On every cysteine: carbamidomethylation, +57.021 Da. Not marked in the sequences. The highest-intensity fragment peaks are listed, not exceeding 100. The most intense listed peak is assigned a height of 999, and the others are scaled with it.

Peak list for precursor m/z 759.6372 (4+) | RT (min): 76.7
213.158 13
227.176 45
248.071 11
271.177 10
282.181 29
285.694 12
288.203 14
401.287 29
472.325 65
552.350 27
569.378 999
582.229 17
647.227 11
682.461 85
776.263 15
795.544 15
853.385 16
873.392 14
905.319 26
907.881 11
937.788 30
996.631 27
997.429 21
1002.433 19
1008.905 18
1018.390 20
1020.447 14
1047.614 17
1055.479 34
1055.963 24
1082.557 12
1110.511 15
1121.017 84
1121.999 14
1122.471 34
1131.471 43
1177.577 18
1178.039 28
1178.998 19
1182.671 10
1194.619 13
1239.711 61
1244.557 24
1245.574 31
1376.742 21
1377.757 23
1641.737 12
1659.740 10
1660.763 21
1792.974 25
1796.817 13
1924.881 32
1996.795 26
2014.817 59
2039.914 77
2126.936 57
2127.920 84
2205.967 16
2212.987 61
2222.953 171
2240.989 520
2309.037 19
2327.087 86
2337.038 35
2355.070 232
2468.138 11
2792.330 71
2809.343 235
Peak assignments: 288.203 is y2+; 401.287 is y3+; 472.325 is y4+; 569.378 is y5+; 682.461 is y6+; 795.544 is y7+; 996.631 is y9+; 1182.671 is y11+; 1239.711 is y12+; 1376.742 is y13+; 2809.343 is y26+; 227.176 is b2+; 873.392 is b7+; 1002.433 is b8+; 1131.471 is b9+; 1244.557 is b10+; 1659.740 is b15+; 1796.817 is b16+; 1924.881 is b18+; 2039.914 is b19+; 1020.447 is b19++; 2126.936 is b20+; 2240.989 is b21+; 271.177 is y2-NH3+; 552.350 is y5-NH3+; 2792.330 is y26-NH3+; 1641.737 is b15-H2O+; 2222.953 is b21-H2O+; 2337.038 is b22-NH3+; 2212.987 is a21+; 248.071 is SC internal; 282.181 is LPA internal; 1377.757 is y13+ iso1
Rank 1: LISCFDHEEIGSLSAHGADSNLLPAILR
How sure: near certain
Alternative assignments: none found
Modifications: only the fixed ones; Molecular formula: C132H211N37O43S; Precursor error: +0.5 ppm; Backbone bonds with an ion: 17 of 27; Protein: aspartyl aminopeptidase (SMACR_08078, A0A8S8ZSI8); Residues: 346-373

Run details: organism=Sordaria macrospora. Digestion protease: trypsin.